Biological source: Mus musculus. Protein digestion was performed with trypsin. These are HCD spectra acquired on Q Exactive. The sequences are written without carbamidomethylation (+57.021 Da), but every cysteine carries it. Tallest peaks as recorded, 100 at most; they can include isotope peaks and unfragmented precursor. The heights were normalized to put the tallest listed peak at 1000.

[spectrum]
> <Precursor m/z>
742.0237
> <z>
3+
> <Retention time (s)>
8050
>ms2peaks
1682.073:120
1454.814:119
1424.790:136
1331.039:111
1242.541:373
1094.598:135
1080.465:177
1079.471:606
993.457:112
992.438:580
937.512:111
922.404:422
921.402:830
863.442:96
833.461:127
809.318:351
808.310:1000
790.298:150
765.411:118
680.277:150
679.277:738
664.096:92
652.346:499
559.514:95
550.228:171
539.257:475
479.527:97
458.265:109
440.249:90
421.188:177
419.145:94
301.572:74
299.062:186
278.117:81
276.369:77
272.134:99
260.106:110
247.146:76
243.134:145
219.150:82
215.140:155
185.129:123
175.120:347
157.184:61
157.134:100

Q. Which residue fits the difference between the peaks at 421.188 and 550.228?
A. The spacing of 129.040 matches glutamate (E), whose residue mass is 129.043.

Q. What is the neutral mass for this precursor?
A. 2223.049 Da, the result of (m/z minus 1.00728) times 3.

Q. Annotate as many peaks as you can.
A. 175.120 = y(1) +R; 421.188 = y(3) +MD; 550.228 = y(4) +E; 679.277 = y(5) +E; 808.310 = y(6) +E; 921.402 = y(7) +L; 992.438 = y(8) +A; 1079.471 = y(9) +S; 1242.541 = y(10) +Y; 185.129 = b(2) +LA; 458.265 = b(5) +TTA; 272.134 = y(2)-H2O; 790.298 = y(6)-H2O; 440.249 = b(5)-H2O; 157.134 = a(2); 215.140 = int(LE-CO); 243.134 = int(LE); 680.277 = y(5) M+1; 809.318 = y(6) M+1; 922.404 = y(7) M+1; 1080.465 = y(9) M+1

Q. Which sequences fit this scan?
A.
1) LATTALYFTYSALEEEMDR (prob. 99%)

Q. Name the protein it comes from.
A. Heme oxygenase 2 (Hmox2, O70252), residues 68 to 86.